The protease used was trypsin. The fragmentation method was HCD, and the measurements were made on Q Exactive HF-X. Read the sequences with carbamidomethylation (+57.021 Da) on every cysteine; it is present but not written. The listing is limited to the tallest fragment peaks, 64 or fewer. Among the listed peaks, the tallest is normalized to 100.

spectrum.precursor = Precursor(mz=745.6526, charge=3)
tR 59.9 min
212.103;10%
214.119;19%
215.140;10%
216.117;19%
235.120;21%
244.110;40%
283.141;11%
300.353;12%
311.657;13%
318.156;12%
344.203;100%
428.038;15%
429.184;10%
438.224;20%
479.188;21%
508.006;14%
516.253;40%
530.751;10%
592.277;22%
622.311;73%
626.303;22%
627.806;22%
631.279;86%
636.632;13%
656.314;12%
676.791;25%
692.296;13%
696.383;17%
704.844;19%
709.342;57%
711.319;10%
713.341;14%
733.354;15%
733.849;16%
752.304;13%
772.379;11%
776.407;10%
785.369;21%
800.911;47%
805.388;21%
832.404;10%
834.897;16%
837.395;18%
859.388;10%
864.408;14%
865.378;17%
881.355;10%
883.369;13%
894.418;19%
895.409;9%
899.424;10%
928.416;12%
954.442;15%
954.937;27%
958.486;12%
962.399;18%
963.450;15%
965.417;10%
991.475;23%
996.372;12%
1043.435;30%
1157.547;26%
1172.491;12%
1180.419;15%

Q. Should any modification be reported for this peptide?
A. Yes. The peptide carries the following: phosphorylation on S12 and a heavy SILAC label on R21.

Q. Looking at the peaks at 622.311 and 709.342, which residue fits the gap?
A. They sit 87.031 apart, and that matches serine (S) (residue mass 87.032).

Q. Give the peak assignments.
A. 438.224 -> y3, 622.311 -> y5, 311.657 -> y5++, 709.342 -> y6, 837.395 -> y7, 894.418 -> y8, 991.475 -> y9, 676.791 -> y12++, 244.110 -> b2, 429.184 -> b4, 883.369 -> b9, 530.751 -> y10-H3PO4++, 1157.547 -> y11-H3PO4, 627.806 -> y12-H3PO4++, 656.314 -> y13-H3PO4++, 704.844 -> y14-H3PO4++, 733.354 -> y15-H3PO4++, 962.399 -> b10-H2O, 216.117 -> a2, 212.103 -> GPG internal, 283.141 -> PGQ internal, 733.849 -> y15-H3PO4++ iso1

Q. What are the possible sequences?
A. GWGQQDGPGPPS[+79.9663]PGQSPSPCR[+6.0201]
How sure: firm, 99%

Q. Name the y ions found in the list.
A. y3, y5, y6, y7, y8, y9 and y12.

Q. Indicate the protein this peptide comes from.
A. Capping protein, Arp2/3 and myosin-I linker protein 2 (CARMIL2, Q6F5E8), residues 1304 to 1324.

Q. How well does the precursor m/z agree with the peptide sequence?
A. m/z calculated: 745.6509. Resulting error: +2.3 ppm.

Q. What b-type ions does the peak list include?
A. b2, b4 and b9.